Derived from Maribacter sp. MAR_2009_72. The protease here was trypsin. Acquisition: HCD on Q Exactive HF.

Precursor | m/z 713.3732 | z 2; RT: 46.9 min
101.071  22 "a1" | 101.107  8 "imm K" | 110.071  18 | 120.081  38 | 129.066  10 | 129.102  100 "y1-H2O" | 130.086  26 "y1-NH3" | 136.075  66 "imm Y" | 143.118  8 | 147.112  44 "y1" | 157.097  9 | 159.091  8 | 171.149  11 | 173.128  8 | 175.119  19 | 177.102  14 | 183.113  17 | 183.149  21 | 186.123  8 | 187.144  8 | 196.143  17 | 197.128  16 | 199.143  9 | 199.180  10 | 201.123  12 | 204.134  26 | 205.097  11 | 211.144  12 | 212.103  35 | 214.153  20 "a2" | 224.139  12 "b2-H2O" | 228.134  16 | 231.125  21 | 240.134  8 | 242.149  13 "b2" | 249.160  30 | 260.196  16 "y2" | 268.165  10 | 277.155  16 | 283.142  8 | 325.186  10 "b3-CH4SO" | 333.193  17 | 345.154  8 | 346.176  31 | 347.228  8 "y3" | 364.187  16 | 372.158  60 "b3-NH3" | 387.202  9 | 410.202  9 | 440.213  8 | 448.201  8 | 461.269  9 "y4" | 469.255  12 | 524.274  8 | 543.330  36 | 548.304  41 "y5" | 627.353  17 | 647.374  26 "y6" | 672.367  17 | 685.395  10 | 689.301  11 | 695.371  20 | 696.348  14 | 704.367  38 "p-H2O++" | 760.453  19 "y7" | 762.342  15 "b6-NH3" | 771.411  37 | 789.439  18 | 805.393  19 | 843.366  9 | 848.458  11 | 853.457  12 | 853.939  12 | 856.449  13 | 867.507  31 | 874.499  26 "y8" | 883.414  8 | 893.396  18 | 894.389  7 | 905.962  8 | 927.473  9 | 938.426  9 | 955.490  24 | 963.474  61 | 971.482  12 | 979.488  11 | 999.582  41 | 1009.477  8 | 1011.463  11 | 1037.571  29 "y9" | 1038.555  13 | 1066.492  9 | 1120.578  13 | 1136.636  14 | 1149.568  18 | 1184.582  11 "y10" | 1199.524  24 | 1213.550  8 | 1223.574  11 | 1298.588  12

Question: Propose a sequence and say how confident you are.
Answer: {"QLM[Oxidation]YNLVSNSLK": "99%"}

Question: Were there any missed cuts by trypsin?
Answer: It has none.

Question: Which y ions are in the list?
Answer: y1, y2, y3, y4, y5, y6, y7, y8, y9 and y10.

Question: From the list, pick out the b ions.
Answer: b2.